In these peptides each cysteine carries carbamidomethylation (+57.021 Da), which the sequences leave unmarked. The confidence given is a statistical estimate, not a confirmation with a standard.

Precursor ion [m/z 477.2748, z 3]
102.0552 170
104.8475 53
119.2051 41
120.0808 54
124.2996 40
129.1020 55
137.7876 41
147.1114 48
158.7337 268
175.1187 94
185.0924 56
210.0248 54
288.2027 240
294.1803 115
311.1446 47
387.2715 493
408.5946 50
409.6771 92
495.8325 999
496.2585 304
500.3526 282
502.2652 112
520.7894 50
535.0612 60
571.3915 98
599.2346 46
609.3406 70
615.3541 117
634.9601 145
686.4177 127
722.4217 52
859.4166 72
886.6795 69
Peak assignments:
* 175.1187 = y1 +R
* 288.2027 = y2 +L
* 387.2715 = y3 +V
* 500.3526 = y4 +L
* 571.3915 = y5 +A
* 686.4177 = y6 +D
* 502.2652 = b4
* 615.3541 = b5 +L
* 859.4166 = b7 +ED
* 102.0552 = imm E
Proposed peptides:
1. KMELLEDALVLR	0.99
PTMs: none; Elemental formula: C63H112N16O19S; Theoretical neutral mass: 1428.8010 Da; Error: +1.1 ppm; Cleavages seen: 8 of 11; Measured neutral mass: 1428.803 Da; Residues the ladder does not order: K1-L4

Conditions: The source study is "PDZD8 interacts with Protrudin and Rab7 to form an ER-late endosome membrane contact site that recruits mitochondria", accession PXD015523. The sample was prepared from Homo sapiens. The sample: strain: HCT116; material: cells; treatment: DSP crosslinking; extract: immunoprecipitation, on-bead tryptic digest. The enzyme used for digestion was trypsin. Instrument = Q Exactive Plus. Charge deconvolution was applied to those fragments whose charge was readable.